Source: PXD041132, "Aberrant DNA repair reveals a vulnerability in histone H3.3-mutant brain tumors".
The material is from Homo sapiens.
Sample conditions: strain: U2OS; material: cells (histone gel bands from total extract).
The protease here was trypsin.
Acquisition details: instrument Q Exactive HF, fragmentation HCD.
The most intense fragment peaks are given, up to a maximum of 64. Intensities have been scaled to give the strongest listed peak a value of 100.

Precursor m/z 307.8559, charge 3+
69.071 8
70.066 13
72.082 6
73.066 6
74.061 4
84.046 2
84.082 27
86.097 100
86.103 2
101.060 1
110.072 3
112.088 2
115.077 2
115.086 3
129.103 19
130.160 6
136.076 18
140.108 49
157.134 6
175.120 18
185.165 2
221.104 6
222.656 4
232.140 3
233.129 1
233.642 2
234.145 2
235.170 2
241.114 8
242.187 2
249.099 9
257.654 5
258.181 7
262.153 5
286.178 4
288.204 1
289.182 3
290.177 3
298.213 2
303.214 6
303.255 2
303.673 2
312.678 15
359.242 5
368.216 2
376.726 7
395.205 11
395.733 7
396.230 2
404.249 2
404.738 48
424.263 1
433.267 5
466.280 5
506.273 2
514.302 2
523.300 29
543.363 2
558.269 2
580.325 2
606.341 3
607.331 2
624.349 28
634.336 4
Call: IK[Propionyl]TGYKR (probable, 90%)
Mods: propionylation on K2; Elemental formula: C42H72N12O11; Precursor mass error: +1.6 ppm; Backbone bonds with an ion: 6 of 6; Organism: Homo sapiens; Precursor neutral mass: 920.546 Da
Assignments: 86.097: imm. L/I; 404.738: y6++; 523.300: y4+; 624.349: y5+; 84.082: imm. K-NH3; 175.120: y1+; 136.076: imm. Y; 312.678: y5++; 395.733: y6-H2O++; 258.181: int. K[Propionyl]T-CO; 303.214: y2+; 262.153: y4++; 466.280: y3+; 74.061: imm. T; 286.178: int. K[Propionyl]T; 606.341: y5-H2O+; 112.088: imm. R-NH3; 303.673: y5-H2O++; 396.230: y6-NH3++; 506.273: y4-NH3+; 233.642: y3++; 298.213: b2+